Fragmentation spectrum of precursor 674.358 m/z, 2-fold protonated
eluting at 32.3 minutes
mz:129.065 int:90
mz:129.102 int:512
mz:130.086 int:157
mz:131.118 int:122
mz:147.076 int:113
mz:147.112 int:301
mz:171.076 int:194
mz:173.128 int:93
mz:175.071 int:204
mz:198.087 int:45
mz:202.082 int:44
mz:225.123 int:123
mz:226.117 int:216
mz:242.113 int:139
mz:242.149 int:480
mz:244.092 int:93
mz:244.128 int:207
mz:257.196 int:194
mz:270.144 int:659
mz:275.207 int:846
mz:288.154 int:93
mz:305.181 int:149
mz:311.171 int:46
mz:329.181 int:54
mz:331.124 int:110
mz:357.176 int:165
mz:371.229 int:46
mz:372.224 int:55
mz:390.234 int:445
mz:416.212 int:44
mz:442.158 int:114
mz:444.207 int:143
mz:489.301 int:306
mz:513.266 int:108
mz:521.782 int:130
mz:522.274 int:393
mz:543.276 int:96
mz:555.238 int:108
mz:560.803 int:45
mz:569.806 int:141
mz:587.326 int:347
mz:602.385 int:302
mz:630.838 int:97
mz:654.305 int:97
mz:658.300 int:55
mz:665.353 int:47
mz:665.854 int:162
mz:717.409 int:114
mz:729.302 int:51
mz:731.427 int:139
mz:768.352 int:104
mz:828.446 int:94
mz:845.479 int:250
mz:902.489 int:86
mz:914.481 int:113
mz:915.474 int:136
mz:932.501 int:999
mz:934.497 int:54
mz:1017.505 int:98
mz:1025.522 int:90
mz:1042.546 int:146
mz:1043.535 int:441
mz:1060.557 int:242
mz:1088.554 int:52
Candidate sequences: {"SSLQSNELVDKK": 0.99}
PTMs: none
Chemical formula: C56H98N16O22
Backbone bonds with an ion: 10 of 11
Species: Homo sapiens
Measured neutral mass: 1346.701 Da
Residues the ladder does not order: S5-N6
Marked peaks:
mz:129.065 int:90 n/a
mz:129.102 int:512 y1-18
mz:130.086 int:157 y1-17
mz:131.118 int:122 n/a
mz:147.076 int:113 a2
mz:147.112 int:301 y1
mz:171.076 int:194 n/a
mz:173.128 int:93 n/a
mz:175.071 int:204 b2
mz:198.087 int:45 n/a
mz:202.082 int:44 SN internal
mz:225.123 int:123 n/a
mz:226.117 int:216 n/a
mz:242.113 int:139 n/a
mz:242.149 int:480 LQ internal
mz:244.092 int:93 NE internal
mz:244.128 int:207 DK internal
mz:257.196 int:194 y2-18
mz:270.144 int:659 b3-18
mz:275.207 int:846 y2
mz:288.154 int:93 b3
mz:305.181 int:149 n/a
mz:311.171 int:46 SLQ-18 internal
mz:329.181 int:54 SLQ internal
mz:331.124 int:110 SNE internal
mz:357.176 int:165 NEL internal
mz:371.229 int:46 n/a
mz:372.224 int:55 y3-18
mz:390.234 int:445 y3
mz:416.212 int:44 b4
mz:442.158 int:114 n/a
mz:444.207 int:143 SNEL internal
mz:489.301 int:306 y4
mz:513.266 int:108 n/a
mz:521.782 int:130 y9-18^2
mz:522.274 int:393 y9-17^2
mz:543.276 int:96 n/a
mz:555.238 int:108 n/a
mz:560.803 int:45 n/a
mz:569.806 int:141 n/a
mz:587.326 int:347 y10^2
mz:602.385 int:302 y5
mz:630.838 int:97 y11^2
mz:654.305 int:97 n/a
mz:658.300 int:55 n/a
mz:665.353 int:47 precursor-18^2
mz:665.854 int:162 n/a
mz:717.409 int:114 n/a
mz:729.302 int:51 b7-17
mz:731.427 int:139 y6
mz:768.352 int:104 n/a
mz:828.446 int:94 y7-17
mz:845.479 int:250 n/a
mz:902.489 int:86 n/a
mz:914.481 int:113 n/a
mz:915.474 int:136 y8-17
mz:932.501 int:999 y8
mz:934.497 int:54 n/a
mz:1017.505 int:98 n/a
mz:1025.522 int:90 n/a
mz:1042.546 int:146 y9-18
mz:1043.535 int:441 y9-17
mz:1060.557 int:242 y9
mz:1088.554 int:52 n/a

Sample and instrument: The sample analysed here came from Homo sapiens. Frag. method: HCD.